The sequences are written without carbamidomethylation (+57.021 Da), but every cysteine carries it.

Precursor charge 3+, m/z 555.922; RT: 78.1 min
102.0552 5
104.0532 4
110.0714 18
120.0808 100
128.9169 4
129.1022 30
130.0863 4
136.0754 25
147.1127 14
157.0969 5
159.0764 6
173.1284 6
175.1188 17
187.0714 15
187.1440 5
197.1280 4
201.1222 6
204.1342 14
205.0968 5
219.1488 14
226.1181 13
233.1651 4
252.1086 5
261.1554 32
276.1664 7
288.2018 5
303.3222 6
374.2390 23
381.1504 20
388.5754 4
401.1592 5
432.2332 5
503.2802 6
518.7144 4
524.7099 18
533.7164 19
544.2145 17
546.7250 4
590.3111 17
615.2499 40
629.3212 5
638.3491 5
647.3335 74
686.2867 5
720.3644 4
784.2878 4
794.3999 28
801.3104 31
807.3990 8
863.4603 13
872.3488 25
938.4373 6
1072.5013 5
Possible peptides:
1. HNEYAADEFGSALGGK - 0.99
PTMs: none; Formula: C72H104N20O26; Calculated mass: 1664.7431 Da; Intensity explained: 54%; Backbone bonds with an ion: 10 of 15; Order not fixed by the main ion series: H1-N2, E8-A12
Fragment annotation: y1 147.1127, y2 204.1342, y3 261.1554, y4 374.2390, b2 252.1086, b3 381.1504, b4 544.2145, b5 615.2499, b6 686.2867, b7 801.3104, b7 2+ 401.1592, y1-H2O 129.1022, y1-NH3 130.0863, b7-NH3 784.2878, int SA 159.0764, int AD 187.0714, int FG 205.0968, immonium E 102.0552, immonium H 110.0714, immonium F 120.0808, immonium Y 136.0754

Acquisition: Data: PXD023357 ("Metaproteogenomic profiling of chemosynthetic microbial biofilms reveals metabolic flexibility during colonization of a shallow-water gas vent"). Enzymatic digestion was performed using trypsin.